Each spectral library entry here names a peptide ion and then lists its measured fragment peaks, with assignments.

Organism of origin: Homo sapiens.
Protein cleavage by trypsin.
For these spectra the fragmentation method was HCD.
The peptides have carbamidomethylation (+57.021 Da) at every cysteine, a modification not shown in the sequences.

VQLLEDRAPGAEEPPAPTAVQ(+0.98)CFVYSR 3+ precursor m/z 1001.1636
(120.081,59) (Imm-F);(155.082,62) (int PG);(169.098,72) (int AP);(175.119,86) (y1)
(181.097,81);(195.113,98) (int PP);(211.108,74) (b2-NH3);(212.140,61)
(226.119,106) (int APG);(228.134,273) (b2);(262.151,184) (y2);(266.150,287) (int PPA)
(309.156,76);(337.152,63);(341.218,188) (b3);(355.161,171) (int PGAE)
(369.213,63) (int PTAV);(425.214,305) (y3);(426.210,98);(466.249,81)
(484.205,178) (int PGAEE);(493.116,100);(524.287,115) (y4);(555.241,249)
(581.255,124) (int PGAEEP);(622.158,128);(652.290,65);(664.821,150) (y11^2)
(671.355,147) (y5);(687.169,63);(727.098,121);(747.417,145)
(749.340,76);(751.201,226);(753.380,127) (b14^2);(768.385,66)
(771.390,73);(796.406,72);(796.905,143);(797.392,999) (y14^2)
(820.385,258);(826.170,96);(832.364,93);(837.431,76) (b16^2)
(854.475,84) (b7);(866.461,115);(884.476,84);(925.510,376) (b8)
(960.430,169) (y7);(1045.502,148);(1059.499,124) (y8);(1060.489,67)
(1089.528,95);(1130.529,72) (y9);(1150.626,77) (b11);(1164.483,83)
(1181.569,62);(1188.587,110);(1279.658,117) (b12);(1328.634,338) (y11)
(1331.619,58);(1408.709,661) (b13);(1496.728,99) (y13);(1593.776,72) (y14)
Confidence: near certain, 99%